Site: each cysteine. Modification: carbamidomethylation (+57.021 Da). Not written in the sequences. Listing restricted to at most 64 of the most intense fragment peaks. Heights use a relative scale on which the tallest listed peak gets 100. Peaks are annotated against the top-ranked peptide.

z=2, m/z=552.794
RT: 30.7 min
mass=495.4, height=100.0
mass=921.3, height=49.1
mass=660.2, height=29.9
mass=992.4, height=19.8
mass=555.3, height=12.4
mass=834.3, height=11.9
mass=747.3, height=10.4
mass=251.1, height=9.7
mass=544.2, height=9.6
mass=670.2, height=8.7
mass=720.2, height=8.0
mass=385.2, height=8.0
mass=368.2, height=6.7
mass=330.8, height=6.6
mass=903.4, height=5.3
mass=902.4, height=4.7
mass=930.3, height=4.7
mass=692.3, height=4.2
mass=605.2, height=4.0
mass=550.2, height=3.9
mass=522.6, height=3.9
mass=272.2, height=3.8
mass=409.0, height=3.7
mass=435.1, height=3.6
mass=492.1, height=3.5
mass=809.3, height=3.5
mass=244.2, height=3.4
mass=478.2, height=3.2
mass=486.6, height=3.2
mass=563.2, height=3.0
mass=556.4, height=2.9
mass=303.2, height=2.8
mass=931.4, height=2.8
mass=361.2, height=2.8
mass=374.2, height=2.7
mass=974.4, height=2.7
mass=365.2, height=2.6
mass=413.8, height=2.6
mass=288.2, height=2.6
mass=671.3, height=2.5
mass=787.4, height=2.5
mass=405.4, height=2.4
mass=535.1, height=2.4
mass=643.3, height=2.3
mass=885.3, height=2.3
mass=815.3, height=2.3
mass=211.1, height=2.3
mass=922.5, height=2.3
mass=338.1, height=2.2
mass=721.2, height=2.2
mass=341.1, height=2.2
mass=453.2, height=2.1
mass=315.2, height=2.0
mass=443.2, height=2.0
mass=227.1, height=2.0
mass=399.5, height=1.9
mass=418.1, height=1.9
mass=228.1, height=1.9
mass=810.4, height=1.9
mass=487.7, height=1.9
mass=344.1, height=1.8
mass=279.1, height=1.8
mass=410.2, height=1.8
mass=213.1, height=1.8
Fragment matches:
  288.2 y2
  385.2 y3
  555.3 y5
  670.2 y6
  495.4 y8^2+
  435.1 b3
  550.2 b4
  720.2 b6
  930.3 b8
  368.2 y3-NH3
  809.3 y7-NH3
  418.1 b3-NH3
  251.1 a2
  902.4 a8
  556.4 y5 isotope
  671.3 y6 isotope
  721.2 b6 isotope
  810.4 y7-NH3 isotope
  931.4 b8 isotope
Sequences that fit:
  DYRDGLPLR | near certain
Molecular formula: C48H77N15O15
Intensity explained: 44%
Bonds covered: 6 of 8
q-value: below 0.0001
Protein's organism: Bacillus subtilis
Order not fixed by the main ion series: Y2-R3, G5-L6

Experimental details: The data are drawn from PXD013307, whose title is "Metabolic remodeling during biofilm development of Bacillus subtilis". Source species: Bacillus subtilis subsp. subtilis NCIB 3610 = ATCC 6051 = DSM 10. Conditions of this sample: strain: NCIB 3610; material: pellicle biofilm cells; time: 28 h. The sample was digested using trypsin. The fragments were produced by HCD. MS2 resolution: low (0.5 m/z tolerance).